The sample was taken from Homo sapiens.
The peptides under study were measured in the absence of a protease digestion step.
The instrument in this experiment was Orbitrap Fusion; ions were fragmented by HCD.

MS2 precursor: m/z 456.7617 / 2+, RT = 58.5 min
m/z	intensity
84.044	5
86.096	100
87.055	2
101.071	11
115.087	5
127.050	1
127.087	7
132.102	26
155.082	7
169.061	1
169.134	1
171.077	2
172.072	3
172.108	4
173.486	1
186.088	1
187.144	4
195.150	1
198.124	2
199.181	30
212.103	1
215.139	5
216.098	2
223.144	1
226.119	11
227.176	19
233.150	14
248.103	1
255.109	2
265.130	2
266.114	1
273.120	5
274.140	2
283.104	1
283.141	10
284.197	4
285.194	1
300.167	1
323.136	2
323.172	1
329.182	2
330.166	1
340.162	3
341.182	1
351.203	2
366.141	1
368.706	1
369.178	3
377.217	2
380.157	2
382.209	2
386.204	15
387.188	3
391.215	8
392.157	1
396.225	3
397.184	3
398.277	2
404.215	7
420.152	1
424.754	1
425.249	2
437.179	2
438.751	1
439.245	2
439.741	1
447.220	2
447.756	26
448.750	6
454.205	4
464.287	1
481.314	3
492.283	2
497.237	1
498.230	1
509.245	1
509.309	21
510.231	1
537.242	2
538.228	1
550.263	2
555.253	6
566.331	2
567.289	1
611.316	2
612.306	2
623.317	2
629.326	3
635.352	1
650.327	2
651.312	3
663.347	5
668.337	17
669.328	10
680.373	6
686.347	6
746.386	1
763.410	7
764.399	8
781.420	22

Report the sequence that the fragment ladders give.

Precursor: m/z 456.7617; charge: 2+; neutral mass: 911.509 Da.

y ladder, read from the C-terminal end, beginning with water plus a proton (19.018):
y1 132.102: +113.084 = L/I
y2 233.150: +101.048 = T
y4 404.215: +171.065 = a mass that would fit G + N
y6 629.326: +225.111 = a mass that would fit P + Q
y7 686.347: +57.021 = G
Gap from the last y ion to MH+: 226.17 = tentatively L/I + L/I

b series from the N-terminal end, starting value H+ (1.007):
b2 227.176: +226.169 = tentatively L/I + L/I
b3 284.197: +57.021 = G
b5 509.309: +225.112 = a mass that would fit P + Q
b6 566.331: +57.022 = G
b7 680.373: +114.042 = N
b8 781.420: +101.047 = T
Gap from the last b ion to MH+ - H2O: 113.09 = L/I

From these steps alone: <gap 226.169>G<gap 225.112>GNTL. Each L may be isoleucine.

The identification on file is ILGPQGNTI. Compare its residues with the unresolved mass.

226.169 = IL (calculated 226.168)
225.112 = PQ (calculated 225.111)
Total: 911.508 Da calculated, 911.509 Da from the precursor.

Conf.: very strong, 99%
Identified fragments:
| m/z | ion |
|---|---|
| 132.102 | y1 |
| 233.150 | y2 |
| 404.215 | y4 |
| 629.326 | y6 |
| 686.347 | y7 |
| 227.176 | b2 |
| 284.197 | b3 |
| 509.309 | b5 |
| 566.331 | b6 |
| 680.373 | b7 |
| 781.420 | b8 |
| 215.139 | y2-H2O |
| 329.182 | y3-H2O |
| 330.166 | y3-NH3 |
| 386.204 | y4-H2O |
| 387.188 | y4-NH3 |
| 611.316 | y6-H2O |
| 612.306 | y6-NH3 |
| 668.337 | y7-H2O |
| 669.328 | y7-NH3 |
| 492.283 | b5-NH3 |
| 663.347 | b7-NH3 |
| 763.410 | b8-H2O |
| 764.399 | b8-NH3 |
| 199.181 | a2 |
| 481.314 | a5 |
| 447.756 | p-H2O²⁺ |
| 127.087 | internal GP-CO |
| 155.082 | internal GP |
| 172.072 | internal GN |
| 186.088 | internal QG |
| 198.124 | internal PQ-CO |
| 216.098 | internal NT |
| 226.119 | internal PQ |
| 255.109 | internal GNT-H2O |
| 273.120 | internal GNT |
| 283.141 | internal GPQ |
| 340.162 | internal GPQG |
| 396.225 | internal LGPQ |
| 397.184 | internal PQGN |
| 498.230 | internal PQGNT |
| 84.044 | Q-NH3 immonium |
| 86.096 | L/I immonium |
| 87.055 | N immonium |
| 101.071 | Q immonium |